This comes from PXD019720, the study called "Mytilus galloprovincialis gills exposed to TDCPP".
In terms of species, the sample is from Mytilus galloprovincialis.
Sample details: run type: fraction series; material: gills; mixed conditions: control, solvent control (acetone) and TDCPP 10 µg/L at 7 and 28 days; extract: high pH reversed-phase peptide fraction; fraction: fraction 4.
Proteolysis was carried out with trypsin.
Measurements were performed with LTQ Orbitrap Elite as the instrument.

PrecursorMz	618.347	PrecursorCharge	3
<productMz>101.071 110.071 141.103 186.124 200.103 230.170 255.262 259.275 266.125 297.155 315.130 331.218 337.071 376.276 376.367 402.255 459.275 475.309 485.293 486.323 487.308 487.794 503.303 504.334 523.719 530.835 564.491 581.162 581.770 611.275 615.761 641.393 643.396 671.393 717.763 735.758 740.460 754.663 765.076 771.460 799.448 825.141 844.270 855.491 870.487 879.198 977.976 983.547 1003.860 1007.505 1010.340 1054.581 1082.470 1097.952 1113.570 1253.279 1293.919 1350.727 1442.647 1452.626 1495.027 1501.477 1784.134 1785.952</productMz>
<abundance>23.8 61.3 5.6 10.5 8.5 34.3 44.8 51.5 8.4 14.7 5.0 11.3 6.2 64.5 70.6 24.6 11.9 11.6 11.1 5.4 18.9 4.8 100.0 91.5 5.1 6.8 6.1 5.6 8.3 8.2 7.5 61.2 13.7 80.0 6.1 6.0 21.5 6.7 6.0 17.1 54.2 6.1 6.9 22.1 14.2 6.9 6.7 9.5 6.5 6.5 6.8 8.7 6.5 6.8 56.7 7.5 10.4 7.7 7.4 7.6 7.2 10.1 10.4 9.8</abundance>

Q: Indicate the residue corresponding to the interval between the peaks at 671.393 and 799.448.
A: The residue mass of glutamine (Q) is 128.059, which matches the gap of 128.055.

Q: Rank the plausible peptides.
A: (tmt)-TATPAQAQDVHQK(tmt) (99%)

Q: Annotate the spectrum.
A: 503.303 (b3); 504.334 (y2); 671.393 (b5); 376.276 (y1); 110.071 (imm. H); 641.393 (y3); 1113.570 (b9); 799.448 (b6); 230.170 (whole tag); 402.255 (b2); 101.071 (imm. Q); 855.491 (y5); 740.460 (y4); 487.308 (y2-NH3); 771.460 (a6); 297.155 (int PAQ); 870.487 (b7); 643.396 (a5); 475.309 (a3); 331.218 (b1); 485.293 (b3-H2O); 983.547 (y6); 1054.581 (y7); 200.103 (int AQ); 266.125 (int HQ); 611.275 (int PAQAQD); 1350.727 (y10); 486.323 (y2-H2O); 315.130 (int AQD)

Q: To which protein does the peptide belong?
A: Triosephosphate isomerase (MGAL_10B024853, A0A8B6BTY3), residues 178 to 190 (shared; other genes: 1).

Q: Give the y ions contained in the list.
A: y1, y2, y3, y4, y5, y6, y7 and y10.